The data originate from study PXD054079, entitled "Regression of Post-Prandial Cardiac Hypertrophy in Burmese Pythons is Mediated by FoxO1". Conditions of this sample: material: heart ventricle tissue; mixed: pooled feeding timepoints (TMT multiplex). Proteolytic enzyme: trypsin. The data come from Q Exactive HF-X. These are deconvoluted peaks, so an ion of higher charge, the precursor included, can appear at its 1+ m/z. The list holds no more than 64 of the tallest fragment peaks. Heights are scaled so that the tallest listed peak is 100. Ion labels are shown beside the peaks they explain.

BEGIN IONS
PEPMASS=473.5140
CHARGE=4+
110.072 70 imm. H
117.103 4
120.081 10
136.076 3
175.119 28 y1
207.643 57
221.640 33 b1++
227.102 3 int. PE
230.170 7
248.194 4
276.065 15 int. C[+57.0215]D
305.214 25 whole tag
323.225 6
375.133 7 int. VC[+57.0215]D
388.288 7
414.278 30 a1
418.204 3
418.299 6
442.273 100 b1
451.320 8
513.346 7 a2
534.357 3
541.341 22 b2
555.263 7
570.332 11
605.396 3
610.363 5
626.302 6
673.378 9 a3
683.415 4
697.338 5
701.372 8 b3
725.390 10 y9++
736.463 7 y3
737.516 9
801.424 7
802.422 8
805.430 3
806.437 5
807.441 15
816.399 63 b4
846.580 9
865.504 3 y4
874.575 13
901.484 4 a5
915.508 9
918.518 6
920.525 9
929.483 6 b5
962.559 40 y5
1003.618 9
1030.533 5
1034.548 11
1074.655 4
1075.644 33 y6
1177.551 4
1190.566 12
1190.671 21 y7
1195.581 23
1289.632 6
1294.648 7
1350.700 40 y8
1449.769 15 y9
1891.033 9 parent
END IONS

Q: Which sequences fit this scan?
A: [+304.2071]-HVC[+57.0215]DLPEK[+304.2071]ER
Reliability: almost certain

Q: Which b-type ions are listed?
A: b1, b2, b3, b4 and b5.

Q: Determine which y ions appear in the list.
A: y1, y3, y4, y5, y6, y7, y8 and y9.

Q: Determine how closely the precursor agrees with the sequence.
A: Expected m/z 473.5142; deviation -0.5 ppm.

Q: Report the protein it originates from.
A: Integrin beta (ITGB4, A0A9F2QX09), residues 429 to 438.